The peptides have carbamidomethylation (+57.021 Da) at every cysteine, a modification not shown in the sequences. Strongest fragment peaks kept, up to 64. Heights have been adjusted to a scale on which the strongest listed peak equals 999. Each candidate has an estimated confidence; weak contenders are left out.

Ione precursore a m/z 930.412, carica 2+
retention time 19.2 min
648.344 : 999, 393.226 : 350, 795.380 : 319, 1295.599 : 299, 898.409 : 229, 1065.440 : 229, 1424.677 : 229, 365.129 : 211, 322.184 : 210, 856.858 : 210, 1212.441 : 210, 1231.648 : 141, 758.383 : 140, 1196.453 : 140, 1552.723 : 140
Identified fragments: y6 648.344; y3 393.226; y7 795.380; y12 1295.599; prec-CH4SO++ 898.409; b10 1065.440; b3 365.129; y2 322.184; y16++ 856.858; y15 1552.723
Top hit: FCGAEGTENVM[Oxidation]PASAFR - 0.99
Modifications: oxidation on M11; Monoisotopic mass: 1858.7978 Da; Cleavages seen: 8 of 16; Neutral mass: 1858.809 Da

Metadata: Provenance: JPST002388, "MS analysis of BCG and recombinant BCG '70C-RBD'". Experimental condition: organism: Mycobacterium bovis BCG; medium: Sauton medium; extract: SDS-PAGE gel band, in-gel trypsin digest. Protease for the digest: trypsin. Instrument for these spectra: TripleTOF 5600.